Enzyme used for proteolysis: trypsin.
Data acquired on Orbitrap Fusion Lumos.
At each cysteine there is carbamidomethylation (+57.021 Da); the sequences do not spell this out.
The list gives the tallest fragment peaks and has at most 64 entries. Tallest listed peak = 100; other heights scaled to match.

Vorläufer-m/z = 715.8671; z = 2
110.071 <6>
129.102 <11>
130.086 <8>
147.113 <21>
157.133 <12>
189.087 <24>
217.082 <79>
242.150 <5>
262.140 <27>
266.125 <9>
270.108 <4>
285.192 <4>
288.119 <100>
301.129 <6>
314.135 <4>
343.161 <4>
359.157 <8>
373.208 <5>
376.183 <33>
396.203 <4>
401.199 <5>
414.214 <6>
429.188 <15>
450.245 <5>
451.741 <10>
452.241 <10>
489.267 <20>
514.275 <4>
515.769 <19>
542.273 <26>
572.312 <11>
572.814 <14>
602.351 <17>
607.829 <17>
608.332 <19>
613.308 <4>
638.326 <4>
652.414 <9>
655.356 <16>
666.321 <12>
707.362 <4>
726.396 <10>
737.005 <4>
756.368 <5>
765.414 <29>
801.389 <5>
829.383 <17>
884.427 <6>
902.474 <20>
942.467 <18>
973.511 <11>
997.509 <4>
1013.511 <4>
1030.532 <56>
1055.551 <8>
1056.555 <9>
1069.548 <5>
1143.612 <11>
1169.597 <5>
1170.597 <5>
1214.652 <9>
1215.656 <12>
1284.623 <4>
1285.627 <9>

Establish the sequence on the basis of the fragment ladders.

The precursor at m/z 715.8671, charge 2+, has a neutral mass of 1429.720 Da.

Take water plus a proton (19.018) as the start and read the y series from the C-terminus:
y1 147.113: +128.095 = K
y2 262.140: +115.027 = D
y3 376.183: +114.043 = N
y4 489.267: +113.084 = L/I
y5 602.351: +113.084 = L/I
y6 765.414: +163.063 = Y
y7 902.474: +137.060 = H
y8 973.511: +71.037 = A
y9 1030.532: +57.021 = G
y10 1143.612: +113.080 = L/I
y11 1214.652: +71.040 = A
Interval from the last y ion to the full peptide (MH+): 216.07 = possibly D + T, or E + S

We read the b series from the N-terminus, starting from a proton (1.007):
b2 217.082: +216.075 = possibly D + T, or E + S
b3 288.119: +71.037 = A
b4 401.199: +113.080 = L/I
b 666.321: +265.122 = possibly H + Q
b 829.383: +163.062 = Y
b 942.467: +113.084 = L/I
b 1055.551: +113.084 = L/I
b 1169.597: +114.046 = N
b 1284.623: +115.026 = D
Last b -> MH+ - H2O (whole peptide): 128.09 = K

Together the steps give [gap 216.075]ALGAHYLLNDK, with each open stretch written as its mass. Each L may be isoleucine.

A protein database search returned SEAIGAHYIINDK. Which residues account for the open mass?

216.075 = SE (calculated 216.075)
Its calculated mass is 1429.720 Da, and the precursor gives 1429.720.

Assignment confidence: 99%
Explained peaks:
y1	147.113
y2	262.140
y3	376.183
y4	489.267
y5	602.351
y6	765.414
y7	902.474
y7^2	451.741
y8	973.511
y9	1030.532
y9^2	515.769
y10	1143.612
y10^2	572.312
y11	1214.652
y11^2	607.829
b2	217.082
b3	288.119
b4	401.199
b7	666.321
b8	829.383
b9	942.467
b10	1055.551
b11	1169.597
b12	1284.623
y1-H2O	129.102
y1-NH3	130.086
y3-NH3	359.157
y9-NH3	1013.511
b3-H2O	270.108
a2	189.087
a4	373.208
a7	638.326
a8	801.389
int. AIG	242.150
int. GAH	266.125
int. HY	301.129
int. IND	343.161
int. HYI	414.214
int. GAHY	429.188
Imm-H	110.071
y7^2 isotope	452.241
y10^2 isotope	572.814
y11^2 isotope	608.332
b10 isotope	1056.555
b11 isotope	1170.597
y11 isotope	1215.656